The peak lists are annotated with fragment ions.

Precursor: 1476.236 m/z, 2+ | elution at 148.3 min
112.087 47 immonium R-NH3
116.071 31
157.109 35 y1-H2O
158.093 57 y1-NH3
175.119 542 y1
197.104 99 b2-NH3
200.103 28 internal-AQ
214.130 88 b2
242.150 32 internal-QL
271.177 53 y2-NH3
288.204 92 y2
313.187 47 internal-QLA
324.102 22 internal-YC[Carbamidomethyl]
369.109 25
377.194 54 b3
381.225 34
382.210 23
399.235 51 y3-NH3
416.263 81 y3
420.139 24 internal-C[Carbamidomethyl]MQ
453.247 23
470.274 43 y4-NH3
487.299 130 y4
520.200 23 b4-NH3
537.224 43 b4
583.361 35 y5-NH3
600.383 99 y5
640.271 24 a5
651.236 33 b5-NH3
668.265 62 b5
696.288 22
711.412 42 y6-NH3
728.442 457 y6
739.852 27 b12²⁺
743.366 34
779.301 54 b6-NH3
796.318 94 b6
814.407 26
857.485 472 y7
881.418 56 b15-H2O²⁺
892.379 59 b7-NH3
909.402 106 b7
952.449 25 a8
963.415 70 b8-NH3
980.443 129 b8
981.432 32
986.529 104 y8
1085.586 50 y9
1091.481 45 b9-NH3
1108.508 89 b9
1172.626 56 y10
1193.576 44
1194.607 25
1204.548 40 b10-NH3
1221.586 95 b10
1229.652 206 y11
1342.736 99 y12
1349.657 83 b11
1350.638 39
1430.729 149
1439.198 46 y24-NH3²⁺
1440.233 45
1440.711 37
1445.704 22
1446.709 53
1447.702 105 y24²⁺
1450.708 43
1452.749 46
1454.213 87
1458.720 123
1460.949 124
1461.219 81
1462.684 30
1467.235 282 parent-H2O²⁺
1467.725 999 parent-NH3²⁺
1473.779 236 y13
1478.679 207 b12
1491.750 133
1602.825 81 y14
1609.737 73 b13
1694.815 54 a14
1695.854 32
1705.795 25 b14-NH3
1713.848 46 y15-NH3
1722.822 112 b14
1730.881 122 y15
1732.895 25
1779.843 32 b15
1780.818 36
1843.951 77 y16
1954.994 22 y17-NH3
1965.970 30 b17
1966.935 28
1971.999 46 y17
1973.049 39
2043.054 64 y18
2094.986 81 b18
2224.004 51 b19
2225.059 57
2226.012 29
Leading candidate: GRYC[Carbamidomethyl]MQLAQIQEMIGSVEEQLAQLR
Confidence: 0.99
Next best: n/a
PTMs: carbamidomethylation on C4
Chemical formula: C124H207N37O40S3
Monoisotopic mass: 2950.4463 Da
Bond coverage: 24 of 24
From protein: Keratin, type I cytoskeletal 14 (KRT14, P02533)
Residues: 364-388
Order not shown by the fragments: none

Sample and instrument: Biological source: Homo sapiens. Experimental condition: material: stimulated saliva; extract: LysC and trypsin digest; method: nano-LC C18 reversed phase, Q Exactive HF, top12 DDA HCD. Enzymatic digestion was performed using trypsin. The fragmentation method was HCD.